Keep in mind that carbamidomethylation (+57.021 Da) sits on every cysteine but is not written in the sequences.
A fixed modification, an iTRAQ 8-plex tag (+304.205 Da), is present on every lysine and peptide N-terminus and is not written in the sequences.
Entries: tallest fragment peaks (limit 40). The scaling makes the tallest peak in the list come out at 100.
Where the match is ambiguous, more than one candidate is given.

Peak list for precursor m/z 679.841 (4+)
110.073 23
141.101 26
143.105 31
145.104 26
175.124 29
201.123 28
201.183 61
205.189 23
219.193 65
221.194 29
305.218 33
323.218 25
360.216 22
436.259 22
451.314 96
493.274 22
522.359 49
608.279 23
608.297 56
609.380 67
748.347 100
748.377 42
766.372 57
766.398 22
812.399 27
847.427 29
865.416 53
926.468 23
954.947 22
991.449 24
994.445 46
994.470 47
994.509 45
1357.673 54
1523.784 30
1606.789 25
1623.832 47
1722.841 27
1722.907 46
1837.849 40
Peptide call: MGDASVEVTEENRDAAQSAK
Certainty: 0.99
Precursor neutral mass: 2715.335 Da
Peak annotations:
internal VT 201.123
y4-H2O^2 360.216
b1 436.259
y1 451.314
b2 493.274
y2 522.359
b3 608.297
y3 609.380
b5-H2O 748.347
b5 766.372
b6-H2O 847.427
y14^2 926.468
b15^2 954.947
b7 994.470
y12-NH3 1606.789
y12 1623.832
b13 1722.841
y13 1722.907
b14 1837.849

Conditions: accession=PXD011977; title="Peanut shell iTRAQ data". Sample origin: Arachis hypogaea. Experimental condition: run type: fraction series; material: shell; extract: high-pH reversed-phase peptide fraction; itraq channels: mixed treatment conditions. Peptides were generated by digestion with trypsin. Recorded on TripleTOF 5600.